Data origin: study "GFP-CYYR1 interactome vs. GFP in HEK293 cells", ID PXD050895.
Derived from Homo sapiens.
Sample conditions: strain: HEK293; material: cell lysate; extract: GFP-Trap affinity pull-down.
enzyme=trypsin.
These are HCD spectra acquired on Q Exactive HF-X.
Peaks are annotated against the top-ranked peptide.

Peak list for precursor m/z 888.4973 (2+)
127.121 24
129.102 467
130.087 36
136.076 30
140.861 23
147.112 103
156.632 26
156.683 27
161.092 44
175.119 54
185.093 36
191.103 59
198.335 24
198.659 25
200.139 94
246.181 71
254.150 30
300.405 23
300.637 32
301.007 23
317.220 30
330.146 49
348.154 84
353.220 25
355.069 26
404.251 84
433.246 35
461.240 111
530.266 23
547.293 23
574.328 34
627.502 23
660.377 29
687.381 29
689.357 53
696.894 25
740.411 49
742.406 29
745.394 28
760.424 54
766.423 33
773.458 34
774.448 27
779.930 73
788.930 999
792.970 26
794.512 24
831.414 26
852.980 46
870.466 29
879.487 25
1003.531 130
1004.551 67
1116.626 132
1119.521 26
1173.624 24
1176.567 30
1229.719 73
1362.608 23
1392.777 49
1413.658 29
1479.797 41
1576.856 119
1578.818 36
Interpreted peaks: y14(2+) 788.930 | y1-H2O 129.102 | y10 1116.626 | y9 1003.531 | y14 1576.856 | PSYL internal 461.240 | y1 147.112 | b2 200.139 | PSY internal 348.154 | y4 404.251 | y14-H2O(2+) 779.930 | y11 1229.719 | y2 246.181 | y7 760.424 | PSY-H2O internal 330.146 | y13(2+) 740.411 | y12 1392.777 | y15(2+) 852.980 | y13 1479.797 | y1-NH3 130.087 | PS internal 185.093 | b7 773.458 | PSYLI internal 574.328 | y3 317.220 | Imm-Y 136.076 | y7-H2O 742.406 | b6 660.377 | b8-H2O 870.466 | y12(2+) 696.894 | precursor-H2O(2+) 879.487 | b5-NH3 530.266 | b5 547.293
Proposed sequence: AKPSYLIDKNLESAVK (almost certain, 99%)
Modified residues: none
Chemical formula: C80H134N20O25
Precursor error: -1.6 ppm
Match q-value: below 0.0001
Organism: Homo sapiens